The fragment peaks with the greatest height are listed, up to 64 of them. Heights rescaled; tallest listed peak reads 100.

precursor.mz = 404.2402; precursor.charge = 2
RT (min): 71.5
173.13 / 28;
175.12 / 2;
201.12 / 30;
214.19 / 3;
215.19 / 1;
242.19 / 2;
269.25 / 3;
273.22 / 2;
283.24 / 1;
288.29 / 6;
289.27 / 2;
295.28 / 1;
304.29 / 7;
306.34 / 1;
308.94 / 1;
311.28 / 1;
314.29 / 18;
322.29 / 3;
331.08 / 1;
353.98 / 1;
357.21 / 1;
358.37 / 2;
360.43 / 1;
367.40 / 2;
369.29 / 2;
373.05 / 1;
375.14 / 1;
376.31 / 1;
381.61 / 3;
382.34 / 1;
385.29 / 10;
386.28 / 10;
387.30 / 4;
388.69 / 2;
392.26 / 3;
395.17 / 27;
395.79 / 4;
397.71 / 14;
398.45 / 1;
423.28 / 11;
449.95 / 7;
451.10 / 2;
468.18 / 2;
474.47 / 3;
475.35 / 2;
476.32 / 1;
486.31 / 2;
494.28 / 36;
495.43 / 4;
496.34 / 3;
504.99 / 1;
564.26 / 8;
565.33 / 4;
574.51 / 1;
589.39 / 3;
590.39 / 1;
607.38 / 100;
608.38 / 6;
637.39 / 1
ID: SLLATFR (almost certain, 99%)
Chemical formula: C37H62N10O10 | Calculated mass: 806.4650 Da | Precursor error: +1.0 ppm | Order not fixed by the main ion series: S1-L2, F6-R7
Assigned peaks:
322.29,y2
423.28,y3
494.28,y4
607.38,y5
201.12,b2
314.29,b3
385.29,b4
589.39,y5-H2O
173.13,a2
395.17,parent-H2O(2+)
495.43,y4 M+1
608.38,y5 M+1

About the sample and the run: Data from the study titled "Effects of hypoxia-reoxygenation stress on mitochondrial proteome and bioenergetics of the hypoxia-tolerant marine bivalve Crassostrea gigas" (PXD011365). The sample originates from Magallana gigas. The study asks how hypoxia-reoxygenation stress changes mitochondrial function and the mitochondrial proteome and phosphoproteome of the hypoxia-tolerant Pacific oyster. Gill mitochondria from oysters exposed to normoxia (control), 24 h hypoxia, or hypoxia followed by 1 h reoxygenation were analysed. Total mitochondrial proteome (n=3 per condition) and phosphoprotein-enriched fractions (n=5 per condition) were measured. Recorded for this sample: material: gill mitochondria; extract: phosphoprotein-enriched mitochondrial proteins. The proteins underwent trypsin digestion. Fragmentation: CID. Fragment m/z values are accurate only to about 0.5.